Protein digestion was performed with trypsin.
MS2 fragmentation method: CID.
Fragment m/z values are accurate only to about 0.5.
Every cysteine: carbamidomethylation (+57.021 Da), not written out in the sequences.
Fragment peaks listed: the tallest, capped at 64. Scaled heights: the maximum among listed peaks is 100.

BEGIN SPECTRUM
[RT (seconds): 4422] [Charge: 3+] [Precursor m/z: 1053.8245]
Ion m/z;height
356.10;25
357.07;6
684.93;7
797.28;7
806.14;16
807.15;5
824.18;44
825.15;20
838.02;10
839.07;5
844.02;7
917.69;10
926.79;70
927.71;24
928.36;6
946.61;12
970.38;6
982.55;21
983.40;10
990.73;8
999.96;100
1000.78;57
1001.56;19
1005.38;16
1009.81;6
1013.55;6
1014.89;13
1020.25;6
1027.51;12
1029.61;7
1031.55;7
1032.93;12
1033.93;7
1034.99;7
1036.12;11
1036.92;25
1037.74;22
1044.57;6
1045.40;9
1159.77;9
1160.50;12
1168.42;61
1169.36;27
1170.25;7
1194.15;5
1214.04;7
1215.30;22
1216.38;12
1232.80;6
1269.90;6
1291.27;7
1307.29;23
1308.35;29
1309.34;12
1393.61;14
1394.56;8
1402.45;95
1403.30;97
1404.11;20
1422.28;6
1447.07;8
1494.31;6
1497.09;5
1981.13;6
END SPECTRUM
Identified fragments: y3 = 356.10, y7 = 844.02, y15^2 = 926.79, y20^2 = 1168.42, b9 = 824.18, b14 = 1307.29, b20^2 = 1036.92, b26^2 = 1402.45, y15-H2O^2 = 917.69, b26-H2O^2 = 1393.61, y20-H2O^2 or y20-NH3^2 = 1159.77, y3 M+1 = 357.07, b9 M+1 = 825.15
Candidates:
- APIGVGDTIPDGTLPYFDENDQM[Oxidation]QNVSIH (confidence 0.90)
Theoretical neutral mass: 3158.4503 Da
Precursor mass error: +0.4 ppm
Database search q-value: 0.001
Cleavage: one end was not made by the enzyme
Order not fixed by the main ion series: A1-I9, P10-L14, P15-N20, D21-Q22, M23-V26, S27-H29